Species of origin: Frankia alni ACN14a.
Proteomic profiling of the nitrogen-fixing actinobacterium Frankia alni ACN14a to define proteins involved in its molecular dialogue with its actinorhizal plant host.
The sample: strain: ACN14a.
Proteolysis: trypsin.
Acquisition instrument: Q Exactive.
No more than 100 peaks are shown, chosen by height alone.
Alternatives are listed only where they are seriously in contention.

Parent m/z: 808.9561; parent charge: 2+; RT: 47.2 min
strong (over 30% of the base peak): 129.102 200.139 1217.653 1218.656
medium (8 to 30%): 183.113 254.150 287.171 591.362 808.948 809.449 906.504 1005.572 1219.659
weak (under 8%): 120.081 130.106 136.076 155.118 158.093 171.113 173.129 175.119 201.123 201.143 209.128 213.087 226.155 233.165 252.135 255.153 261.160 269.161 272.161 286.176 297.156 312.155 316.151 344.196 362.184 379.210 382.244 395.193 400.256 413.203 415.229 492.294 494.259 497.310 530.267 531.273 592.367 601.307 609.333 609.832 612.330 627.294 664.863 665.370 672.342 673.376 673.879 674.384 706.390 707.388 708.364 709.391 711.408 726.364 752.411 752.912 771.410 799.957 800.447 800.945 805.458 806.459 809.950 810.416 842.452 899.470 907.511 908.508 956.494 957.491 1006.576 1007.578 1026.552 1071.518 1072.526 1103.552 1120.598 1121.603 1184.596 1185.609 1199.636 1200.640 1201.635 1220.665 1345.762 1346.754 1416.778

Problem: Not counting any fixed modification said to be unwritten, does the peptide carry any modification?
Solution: No modifications to list.

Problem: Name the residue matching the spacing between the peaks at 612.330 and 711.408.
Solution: Peak-to-peak difference 99.078; matches valine (V), residue mass 99.068.

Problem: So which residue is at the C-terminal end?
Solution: R = arginine.

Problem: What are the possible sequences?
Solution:
- LSAKPDVTVDVIGFR (confidence 99%)

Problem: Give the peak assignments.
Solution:
m/z 175.119: y1
m/z 379.210: y3
m/z 492.294: y4
m/z 591.362: y5
m/z 706.390: y6
m/z 805.458: y7
m/z 906.504: y8
m/z 1005.572: y9
m/z 1120.598: y10
m/z 1217.653: y11
m/z 609.333: y11++
m/z 1345.762: y12
m/z 673.376: y12++
m/z 1416.778: y13
m/z 752.411: y14++
m/z 201.123: b2
m/z 272.161: b3
m/z 400.256: b4
m/z 497.310: b5
m/z 612.330: b6
m/z 711.408: b7
m/z 1026.552: b10
m/z 158.093: y1-NH3
m/z 362.184: y3-NH3
m/z 1199.636: y11-H2O
m/z 1200.640: y11-NH3
m/z 664.863: y12-NH3++
m/z 183.113: b2-H2O
m/z 254.150: b3-H2O
m/z 382.244: b4-H2O
m/z 173.129: a2
m/z 799.957: p-H2O++
m/z 800.447: p-NH3++
m/z 171.113: internal IG
m/z 200.139: internal AK
m/z 213.087: internal PD
m/z 226.155: internal KP
m/z 269.161: internal SAK-H2O
m/z 287.171: internal SAK
m/z 312.155: internal PDV
m/z 316.151: internal DVT
m/z 413.203: internal PDVT
m/z 120.081: imm. F
m/z 201.143: internal AK 13C
m/z 255.153: b3-H2O 13C
m/z 592.367: y5 13C
m/z 609.832: y11++ 13C
m/z 665.370: y12-NH3++ 13C
m/z 673.879: y12++ 13C
m/z 674.384: y12++ 13C2
m/z 707.388: y6 13C
m/z 752.912: y14++ 13C
m/z 800.945: p-NH3++ 13C
m/z 806.459: y7 13C
m/z 907.511: y8 13C
m/z 908.508: y8 13C2
m/z 1006.576: y9 13C
m/z 1007.578: y9 13C2
m/z 1121.603: y10 13C
m/z 1201.635: y11-NH3 13C
m/z 1218.656: y11 13C
m/z 1219.659: y11 13C2
m/z 1220.665: y11 13C3
m/z 1346.754: y12 13C
Looks chimeric with: FLTALDGGAVAAPGSGGR, 2+, precursor 808.92. Ions: b2 261.160, y6 530.267, y7 601.307, y8 672.342, y9 771.410, y10 842.452, y11 899.470, y12 956.494, y13 1071.518, y14 1184.596